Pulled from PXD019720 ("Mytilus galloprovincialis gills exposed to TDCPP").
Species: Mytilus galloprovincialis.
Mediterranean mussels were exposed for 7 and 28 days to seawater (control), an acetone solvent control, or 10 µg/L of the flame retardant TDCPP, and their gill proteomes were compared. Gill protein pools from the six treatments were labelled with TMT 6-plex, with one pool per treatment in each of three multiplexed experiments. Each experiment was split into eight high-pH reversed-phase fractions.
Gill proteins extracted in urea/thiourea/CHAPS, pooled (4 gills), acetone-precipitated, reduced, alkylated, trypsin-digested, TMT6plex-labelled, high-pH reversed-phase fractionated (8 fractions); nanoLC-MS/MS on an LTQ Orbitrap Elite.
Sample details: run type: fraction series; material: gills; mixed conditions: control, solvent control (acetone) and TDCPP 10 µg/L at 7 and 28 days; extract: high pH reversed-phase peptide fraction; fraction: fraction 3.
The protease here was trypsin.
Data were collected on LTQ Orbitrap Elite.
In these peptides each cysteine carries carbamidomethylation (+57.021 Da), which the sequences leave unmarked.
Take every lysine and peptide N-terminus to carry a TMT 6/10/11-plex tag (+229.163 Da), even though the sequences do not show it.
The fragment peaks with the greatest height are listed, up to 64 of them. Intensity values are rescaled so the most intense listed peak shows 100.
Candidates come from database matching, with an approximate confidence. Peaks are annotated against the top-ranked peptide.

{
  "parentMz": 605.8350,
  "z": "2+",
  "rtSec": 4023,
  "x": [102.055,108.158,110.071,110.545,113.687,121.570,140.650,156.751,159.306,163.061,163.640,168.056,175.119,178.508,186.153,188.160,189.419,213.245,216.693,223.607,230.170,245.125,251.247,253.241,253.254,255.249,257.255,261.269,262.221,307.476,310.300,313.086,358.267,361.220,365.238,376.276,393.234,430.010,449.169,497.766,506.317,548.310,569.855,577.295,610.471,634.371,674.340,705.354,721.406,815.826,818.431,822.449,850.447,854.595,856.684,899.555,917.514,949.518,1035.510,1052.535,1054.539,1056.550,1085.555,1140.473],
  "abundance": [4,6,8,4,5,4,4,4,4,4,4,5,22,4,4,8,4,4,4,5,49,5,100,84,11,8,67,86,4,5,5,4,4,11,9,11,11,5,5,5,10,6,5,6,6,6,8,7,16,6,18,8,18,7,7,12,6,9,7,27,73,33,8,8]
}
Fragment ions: {"175.12": "y1 +R", "361.22": "y3 +VS", "577.30": "y5 +SE", "705.35": "y6 +Q", "818.43": "y7 +I", "393.23": "b1 +Y", "506.32": "b2 +I", "634.37": "b3 +Q", "721.41": "b4 +S", "850.45": "b5 +E", "949.52": "b6 +V", "245.13": "y2-NH3", "365.24": "a1", "822.45": "a5", "102.06": "immonium E", "230.17": "whole tag"}
Assignment: YIQSEVSR - 99%
PTMs: only the fixed ones | Chemical formula: C50[13C]4H88N13[15N]O17 | Mass error: -0.2 ppm | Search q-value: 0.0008 | Protein: Sperm-associated antigen 17 (MGAL_10B059837, A0A8B6EU46) | Location: 1313-1320 | Observed mass: 1209.655 Da